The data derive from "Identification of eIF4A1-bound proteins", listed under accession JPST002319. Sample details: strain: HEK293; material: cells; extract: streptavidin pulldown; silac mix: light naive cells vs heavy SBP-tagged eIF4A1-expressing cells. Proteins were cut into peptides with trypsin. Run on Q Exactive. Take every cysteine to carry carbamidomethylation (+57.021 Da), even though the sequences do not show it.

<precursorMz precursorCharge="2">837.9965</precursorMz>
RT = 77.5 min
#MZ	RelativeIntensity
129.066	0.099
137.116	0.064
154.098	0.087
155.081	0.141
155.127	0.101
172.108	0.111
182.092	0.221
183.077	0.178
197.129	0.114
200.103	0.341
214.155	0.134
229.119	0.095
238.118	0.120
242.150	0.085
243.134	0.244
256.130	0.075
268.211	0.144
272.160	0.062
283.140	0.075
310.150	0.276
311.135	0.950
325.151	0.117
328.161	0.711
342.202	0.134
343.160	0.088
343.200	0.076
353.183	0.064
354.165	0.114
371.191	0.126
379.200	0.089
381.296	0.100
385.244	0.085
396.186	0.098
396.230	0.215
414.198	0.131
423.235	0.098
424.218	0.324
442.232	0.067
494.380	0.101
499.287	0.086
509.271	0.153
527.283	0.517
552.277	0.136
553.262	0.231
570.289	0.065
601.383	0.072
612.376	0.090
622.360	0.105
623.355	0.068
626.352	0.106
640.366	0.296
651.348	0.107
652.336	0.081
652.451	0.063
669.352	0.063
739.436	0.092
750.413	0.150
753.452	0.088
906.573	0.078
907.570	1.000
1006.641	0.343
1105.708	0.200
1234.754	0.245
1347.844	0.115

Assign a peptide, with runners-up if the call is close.
QAQIEVVPSASALIIK[Label:13C(6)15N(2)], 99%

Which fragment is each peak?
155.127 [y1], 268.211 [y2], 381.296 [y3], 494.380 [y4], 652.451 [y6], 907.570 [y9], 1006.641 [y10], 1105.708 [y11], 1234.754 [y12], 1347.844 [y13], 200.103 [b2], 328.161 [b3], 570.289 [b5], 669.352 [b6], 137.116 [y1-18], 182.092 [b2-18], 183.077 [b2-17], 310.150 [b3-18], 311.135 [b3-17], 423.235 [b4-18], 424.218 [b4-17], 552.277 [b5-18], 553.262 [b5-17], 651.348 [b6-18], 652.336 [b6-17], 750.413 [b7-18], 172.108 [a2], 197.129 [internal VP], 214.155 [internal QI-28], 229.119 [internal EV], 238.118 [internal PSA-18], 242.150 [internal QI], 243.134 [internal IE], 256.130 [internal PSA], 272.160 [internal SAL], 342.202 [internal IEV], 343.160 [internal PSAS], 343.200 [internal ASAL], 353.183 [internal QIE-18], 371.191 [internal QIE], 385.244 [internal SALI], 414.198 [internal PSASA], 442.232 [internal AQIE], 527.283 [internal PSASAL]